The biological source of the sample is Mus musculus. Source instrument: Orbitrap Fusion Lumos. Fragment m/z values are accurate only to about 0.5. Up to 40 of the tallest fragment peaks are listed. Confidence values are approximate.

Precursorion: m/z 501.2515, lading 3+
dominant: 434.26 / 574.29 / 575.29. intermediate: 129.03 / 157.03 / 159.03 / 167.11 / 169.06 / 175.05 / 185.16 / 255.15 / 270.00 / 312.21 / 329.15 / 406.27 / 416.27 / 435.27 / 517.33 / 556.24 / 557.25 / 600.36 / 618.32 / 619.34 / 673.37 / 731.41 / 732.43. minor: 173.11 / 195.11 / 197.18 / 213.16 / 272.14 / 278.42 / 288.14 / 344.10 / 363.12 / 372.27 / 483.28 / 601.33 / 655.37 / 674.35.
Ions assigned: y1 +R at 175.05; y2 +P at 272.14; y3 +G at 329.15; y4 +S at 416.27; y5 +T at 517.33; y6 +G at 574.29; y7 +V at 673.37; b2 +AS at 159.03; y2-NH3 at 255.15; y3-NH3 at 312.21; y6-H2O at 556.24; b5-H2O at 434.26; b7-H3PO4 at 618.32; b8-H3PO4 at 731.41; b8-H2O++ at 406.27; b14-H2O++ or y7-H2O at 655.37; b5-H2O 13C at 435.27; y7 13C at 674.35; b8-H3PO4 13C at 732.43
Call: ASPPVPS(+79.97)LVGTSGPR
Probability: 80%
Lower-ranked matches: AS(+79.97)PPVPSLVGTSGPR (20%)
The fragments leave the site open.
Measured neutral mass: 1500.733 Da